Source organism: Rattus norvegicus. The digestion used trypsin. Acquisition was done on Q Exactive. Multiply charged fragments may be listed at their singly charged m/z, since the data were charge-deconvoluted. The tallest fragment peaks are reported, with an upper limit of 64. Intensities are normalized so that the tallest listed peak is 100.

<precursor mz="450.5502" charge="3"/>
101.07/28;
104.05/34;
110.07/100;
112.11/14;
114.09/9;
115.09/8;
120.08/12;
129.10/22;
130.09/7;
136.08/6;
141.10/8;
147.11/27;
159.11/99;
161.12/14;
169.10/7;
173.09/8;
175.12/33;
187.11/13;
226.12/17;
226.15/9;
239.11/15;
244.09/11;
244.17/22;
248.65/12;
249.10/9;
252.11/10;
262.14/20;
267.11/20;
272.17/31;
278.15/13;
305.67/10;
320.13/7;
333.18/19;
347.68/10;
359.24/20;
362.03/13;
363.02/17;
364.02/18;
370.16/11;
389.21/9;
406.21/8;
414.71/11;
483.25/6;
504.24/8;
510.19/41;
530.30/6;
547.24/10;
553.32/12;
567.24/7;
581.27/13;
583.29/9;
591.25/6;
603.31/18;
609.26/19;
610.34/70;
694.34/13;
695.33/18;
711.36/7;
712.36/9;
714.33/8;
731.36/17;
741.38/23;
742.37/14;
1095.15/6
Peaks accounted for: [(175.12, "y1"), (359.24, "y3"), (248.65, "y4^2"), (553.32, "y5"), (610.34, "y6"), (305.67, "y6^2"), (741.38, "y7"), (267.11, "b2"), (510.19, "b5"), (609.26, "b6"), (249.10, "b2-H2O"), (320.13, "b3-H2O"), (591.25, "b6-H2O"), (239.11, "a2"), (581.27, "a6"), (244.09, "int(AGD)"), (252.11, "int(GGH)"), (104.05, "immonium M"), (110.07, "immonium H")]
Putative IDs:
- HEAGDVMGGHAIR (prob. 99%)
PTMs: none; Formula: C55H88N20O18S; Mass error: -1.4 ppm; Intensity explained: 41%; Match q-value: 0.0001; Measured neutral mass: 1348.629 Da